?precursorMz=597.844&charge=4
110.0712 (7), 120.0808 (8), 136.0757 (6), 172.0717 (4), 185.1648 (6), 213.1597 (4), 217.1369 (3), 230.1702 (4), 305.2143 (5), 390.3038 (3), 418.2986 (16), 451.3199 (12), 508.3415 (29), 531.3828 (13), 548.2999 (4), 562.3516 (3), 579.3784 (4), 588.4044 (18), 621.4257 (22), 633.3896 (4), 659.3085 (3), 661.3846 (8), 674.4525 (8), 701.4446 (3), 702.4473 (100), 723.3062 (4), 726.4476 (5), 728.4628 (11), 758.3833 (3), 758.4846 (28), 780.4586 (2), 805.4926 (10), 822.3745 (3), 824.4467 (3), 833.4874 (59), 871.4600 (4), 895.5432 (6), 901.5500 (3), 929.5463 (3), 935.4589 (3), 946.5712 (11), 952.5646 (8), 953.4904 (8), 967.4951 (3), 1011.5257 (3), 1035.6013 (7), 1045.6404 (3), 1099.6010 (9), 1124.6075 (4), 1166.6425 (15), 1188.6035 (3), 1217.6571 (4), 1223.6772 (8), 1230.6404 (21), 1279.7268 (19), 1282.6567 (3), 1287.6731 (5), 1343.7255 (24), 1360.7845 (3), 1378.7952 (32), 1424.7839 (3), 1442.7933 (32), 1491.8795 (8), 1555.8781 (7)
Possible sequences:
1. [+304.2071]-LLGNMIVIMM[+15.9949]GHHLGK[+304.2071] [0.95]
Chemical formula: C94[13C]14H184N24[15N]4O25S3; Cleavages seen: 15 of 15; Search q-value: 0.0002; Observed mass: 2387.347 Da; Stretches of unproven order: none
Peaks accounted for: 110.0712 imm H, 172.0717 internal GN, 185.1648 internal IV-CO, 213.1597 internal IV, 305.2143 cleaved tag, 390.3038 a1, 418.2986 b1, 451.3199 y1, 508.3415 y2, 531.3828 b2, 588.4044 b3, 621.4257 y3, 674.4525 a4, 702.4473 b4, 758.4846 y4, 805.4926 a5, 833.4874 b5, 895.5432 y5, 929.5463 b6-NH3, 946.5712 b6, 952.5646 y6, 1035.6013 y7-CH4SO, 1045.6404 b7, 1099.6010 y7, 1166.6425 y8-CH4SO, 1230.6404 y8, 1279.7268 y9-CH4SO, 1343.7255 y9, 1378.7952 y10-CH4SO, 1442.7933 y10, 1491.8795 y11-CH4SO, 1555.8781 y11

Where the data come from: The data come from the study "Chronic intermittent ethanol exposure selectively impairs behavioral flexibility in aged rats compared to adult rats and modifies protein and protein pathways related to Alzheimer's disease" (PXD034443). Sample from Rattus norvegicus. Experimental condition: material: hippocampus; time: young adult (8 weeks old at start); tmt mix: ethanol gavage and water gavage rats; fraction: 11. Proteins were proteolysed with trypsin. Measured on Q Exactive HF.